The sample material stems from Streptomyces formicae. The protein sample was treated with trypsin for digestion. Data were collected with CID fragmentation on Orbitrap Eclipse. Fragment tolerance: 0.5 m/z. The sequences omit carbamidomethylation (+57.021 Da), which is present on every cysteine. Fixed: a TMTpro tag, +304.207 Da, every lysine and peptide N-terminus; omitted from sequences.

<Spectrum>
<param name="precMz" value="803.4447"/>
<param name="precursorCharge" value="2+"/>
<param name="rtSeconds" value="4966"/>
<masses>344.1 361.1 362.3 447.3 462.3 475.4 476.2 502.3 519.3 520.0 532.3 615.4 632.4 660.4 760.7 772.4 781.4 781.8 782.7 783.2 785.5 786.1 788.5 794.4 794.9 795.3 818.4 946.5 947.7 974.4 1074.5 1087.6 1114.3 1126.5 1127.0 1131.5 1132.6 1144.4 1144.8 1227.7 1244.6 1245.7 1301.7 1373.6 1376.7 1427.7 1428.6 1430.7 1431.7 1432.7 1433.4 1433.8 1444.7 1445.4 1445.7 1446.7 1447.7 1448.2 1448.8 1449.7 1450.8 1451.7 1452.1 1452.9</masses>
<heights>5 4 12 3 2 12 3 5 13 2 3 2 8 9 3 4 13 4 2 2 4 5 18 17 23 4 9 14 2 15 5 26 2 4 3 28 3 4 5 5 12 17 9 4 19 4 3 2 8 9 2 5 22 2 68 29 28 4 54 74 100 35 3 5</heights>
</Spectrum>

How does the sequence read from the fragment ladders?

The 2+ precursor at m/z 803.4447 corresponds to a neutral mass of 1604.875 Da.

y ladder, starting at 19.018 for water plus a proton, read from the C-terminus:
y2 361.1: +342.1 = a gap that fits R + W (order open)
y3 462.3: +101.2 = T
y4 519.3: +57.0 = G
y5 632.4: +113.1 = L/I
y6 818.4: +186.0 = W
y7 946.5: +128.1 = Q
y8 1074.5: +128.0 = Q
y9 1131.5: +57.0 = G
y10 1244.6: +113.1 = L/I
Between the last y ion and the whole peptide (MH+): 361.3 = G with the terminal +304.21

b series, read from the N-terminus, beginning at a proton (1.007):
b1 362.3: +361.3 = G with the terminal +304.21
b2 475.4: +113.1 = L/I
b3 532.3: +56.9 = G
b4 660.4: +128.1 = Q
b5 788.5: +128.1 = Q
b6 974.4: +185.9 = W
b7 1087.6: +113.2 = L/I
b8 1144.8: +57.2 = G
b9 1245.7: +100.9 = T
b10 1431.7: +186.0 = W
Going from the last b ion to the whole peptide (MH+ minus water): 156.2 = R

The matching sequence is GLGQQWLGTWR, which has a calculated mass of 1604.875 Da. The mass differences alone cannot distinguish L from I.

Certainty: firm, 99%
Fragment ions:
* 1131.5 = y9
* 1087.6 = b7
* 788.5 = b5
* 794.4 = precursor-18^2+
* 1245.7 = b9
* 974.4 = b6
* 946.5 = y7
* 519.3 = y4
* 1244.6 = y10
* 362.3 = b1
* 475.4 = b2
* 818.4 = y6
* 660.4 = b4
* 632.4 = y5
* 1431.7 = b10
* 344.1 = y2-17
* 1074.5 = y8
* 502.3 = y4-17
* 1144.8 = b8
* 361.1 = y2
* 1132.6 = y9 M+1
* 447.3 = a2
* 532.3 = b3
* 947.7 = y7 M+1
* 462.3 = y3